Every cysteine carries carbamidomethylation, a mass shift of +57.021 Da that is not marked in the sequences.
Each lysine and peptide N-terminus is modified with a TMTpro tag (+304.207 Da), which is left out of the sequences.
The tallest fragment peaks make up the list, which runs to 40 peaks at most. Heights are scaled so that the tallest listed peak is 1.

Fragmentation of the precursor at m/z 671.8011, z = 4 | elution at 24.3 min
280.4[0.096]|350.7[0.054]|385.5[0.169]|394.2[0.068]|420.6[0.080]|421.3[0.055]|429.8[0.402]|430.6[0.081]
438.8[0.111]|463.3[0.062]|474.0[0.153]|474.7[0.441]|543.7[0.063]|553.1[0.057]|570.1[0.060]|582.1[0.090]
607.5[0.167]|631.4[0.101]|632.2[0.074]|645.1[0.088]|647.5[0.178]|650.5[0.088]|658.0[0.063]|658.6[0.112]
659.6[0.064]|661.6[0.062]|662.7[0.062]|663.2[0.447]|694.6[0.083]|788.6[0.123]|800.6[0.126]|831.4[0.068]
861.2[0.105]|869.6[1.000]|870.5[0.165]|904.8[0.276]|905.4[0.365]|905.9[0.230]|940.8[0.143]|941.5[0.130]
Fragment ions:
- 463.3: b2
- 607.5: y5
- 631.4: b4
- 694.6: y6
- 800.6: b14^2
- 869.6: y16^2
- 905.4: y17^2
- 940.8: y18^2
Ranking:
- SAPASSAAGDQHSQGSCSSDSTER (prob. 90%)
Molecular formula: C97[13C]7H167N33[15N]2O46S; Error: +1.9 ppm; Explained intensity: 32%; Cleavages seen: 8 of 23; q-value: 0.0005; From protein: YY1-associated factor 2 (Yaf2, Q99LW6); Measured neutral mass: 2683.175 Da

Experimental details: The biological source of the sample is Mus musculus. Sample conditions: material: retina; mixed conditions: nine mouse strains at 4, 12 and 18 months, both sexes, plus pooled carrier channel. Proteins were subjected to digestion with trypsin. Instrument used: Orbitrap Eclipse. Fragmentation used: CID. Expect fragment mass errors of up to 0.5 m/z.